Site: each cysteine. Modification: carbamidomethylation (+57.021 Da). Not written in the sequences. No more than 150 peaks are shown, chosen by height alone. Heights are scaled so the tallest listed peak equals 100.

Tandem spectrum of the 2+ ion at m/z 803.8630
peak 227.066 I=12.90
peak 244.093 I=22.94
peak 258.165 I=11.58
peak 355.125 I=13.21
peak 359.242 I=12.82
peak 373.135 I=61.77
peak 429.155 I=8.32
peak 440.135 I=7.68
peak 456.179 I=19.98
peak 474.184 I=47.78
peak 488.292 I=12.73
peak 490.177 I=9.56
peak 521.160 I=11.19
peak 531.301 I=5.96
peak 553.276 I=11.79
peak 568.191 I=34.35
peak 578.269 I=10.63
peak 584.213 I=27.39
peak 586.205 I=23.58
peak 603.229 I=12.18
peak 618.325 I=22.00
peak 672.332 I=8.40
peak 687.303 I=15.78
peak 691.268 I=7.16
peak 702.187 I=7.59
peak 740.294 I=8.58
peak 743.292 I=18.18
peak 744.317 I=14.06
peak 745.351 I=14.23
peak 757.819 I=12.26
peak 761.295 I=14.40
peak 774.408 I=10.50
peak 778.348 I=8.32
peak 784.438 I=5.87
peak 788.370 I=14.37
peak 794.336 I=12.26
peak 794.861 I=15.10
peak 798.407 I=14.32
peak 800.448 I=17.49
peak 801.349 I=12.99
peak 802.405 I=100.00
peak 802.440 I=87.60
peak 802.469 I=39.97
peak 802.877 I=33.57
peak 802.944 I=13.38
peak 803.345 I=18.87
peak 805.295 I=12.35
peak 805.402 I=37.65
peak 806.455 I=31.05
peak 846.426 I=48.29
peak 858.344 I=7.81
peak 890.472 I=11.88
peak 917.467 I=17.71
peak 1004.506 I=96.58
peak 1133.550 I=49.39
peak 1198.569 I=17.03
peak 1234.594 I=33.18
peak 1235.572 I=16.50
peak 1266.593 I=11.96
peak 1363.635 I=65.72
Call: NEETESATQEELAR [high]
Mods: none
Calculated mass: 1605.7118 Da
Error: -0.2 ppm
Matched intensity: 43%
Cleavages seen: 8 of 13
Residues whose order the peaks leave open: N1-E2, T8-E10, L12-R14
Assigned peaks:
ion	m/z
b2-NH3	227.066
b2	244.093
b3-H2O	355.125
y3	359.242
b3	373.135
b4-H2O	456.179
b4	474.184
y4	488.292
b5-NH3	586.205
b5	603.229
b7-H2O	743.292
b7	761.295
precursor-H2O 2+	794.861
y7	846.426
y8	917.467
y9	1004.506
y10	1133.550
y11	1234.594
y12	1363.635

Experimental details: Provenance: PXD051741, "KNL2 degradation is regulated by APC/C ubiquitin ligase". Sample: Arabidopsis thaliana. Sample details: extract: IgG bead affinity purification, in-gel tryptic digest. Protein digestion was performed with trypsin. The measurements were made on maXis.